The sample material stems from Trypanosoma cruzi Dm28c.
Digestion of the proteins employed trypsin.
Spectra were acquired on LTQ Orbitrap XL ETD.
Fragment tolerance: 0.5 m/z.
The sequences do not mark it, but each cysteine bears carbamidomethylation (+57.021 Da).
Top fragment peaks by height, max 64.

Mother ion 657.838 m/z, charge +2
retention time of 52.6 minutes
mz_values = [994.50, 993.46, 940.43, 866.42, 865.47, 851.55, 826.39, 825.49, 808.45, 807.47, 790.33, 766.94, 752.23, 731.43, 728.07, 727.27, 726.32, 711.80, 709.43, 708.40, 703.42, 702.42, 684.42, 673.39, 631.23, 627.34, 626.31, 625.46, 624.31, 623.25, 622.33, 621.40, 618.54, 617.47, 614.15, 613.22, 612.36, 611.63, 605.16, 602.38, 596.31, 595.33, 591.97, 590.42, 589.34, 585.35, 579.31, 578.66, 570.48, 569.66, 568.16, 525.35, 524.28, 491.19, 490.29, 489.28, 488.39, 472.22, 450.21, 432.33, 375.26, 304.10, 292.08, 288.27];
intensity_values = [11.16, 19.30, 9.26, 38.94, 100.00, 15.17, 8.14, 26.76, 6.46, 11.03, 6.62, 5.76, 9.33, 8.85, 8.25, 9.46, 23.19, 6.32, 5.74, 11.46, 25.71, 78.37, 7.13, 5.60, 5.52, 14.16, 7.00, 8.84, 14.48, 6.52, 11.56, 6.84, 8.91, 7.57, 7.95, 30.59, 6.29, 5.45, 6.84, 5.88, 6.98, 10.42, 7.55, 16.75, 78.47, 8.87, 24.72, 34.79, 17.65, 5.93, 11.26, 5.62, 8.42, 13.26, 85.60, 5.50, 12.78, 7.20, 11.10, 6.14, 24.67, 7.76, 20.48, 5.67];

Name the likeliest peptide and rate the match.
ASYQYLVDSIR
Probability: 99%

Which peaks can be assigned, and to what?
y2 +IR at 288.27, y3 +S at 375.26, y4 +D at 490.29, y5 +V at 589.34, y6 +L at 702.42, y7 +Y at 865.47, y8 +Q at 993.46, y9++ +Y at 578.66, y10++ +S at 622.33, b4 at 450.21, b5 +Y at 613.22, b6 +L at 726.32, b7 +V at 825.49, b8 +D at 940.43, y4-H2O at 472.22, y6-H2O at 684.42, b3-H2O at 304.10, b4-H2O at 432.33, b5-H2O at 595.33, b6-H2O at 708.40, b7-H2O at 807.47, y4 13C at 491.19, y5 13C at 590.42, b5 13C at 614.15, y6 13C at 703.42, b6 13C at 727.27, b7 13C at 826.39, y7 13C at 866.42, y8 13C at 994.50

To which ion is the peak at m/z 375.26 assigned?
The identity of the m/z 375.26 peak is y3: the last 3 residues (SIR), charge 1+.

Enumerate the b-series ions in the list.
b4, b5, b6, b7 and b8.

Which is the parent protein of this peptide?
2-methoxy-6-polyprenyl-1,4-benzoquinol methylase, mitochondrial (TCDM_02223, V5BWN5), residues 208 to 218.

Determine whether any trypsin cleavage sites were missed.
Missed cleavages: none.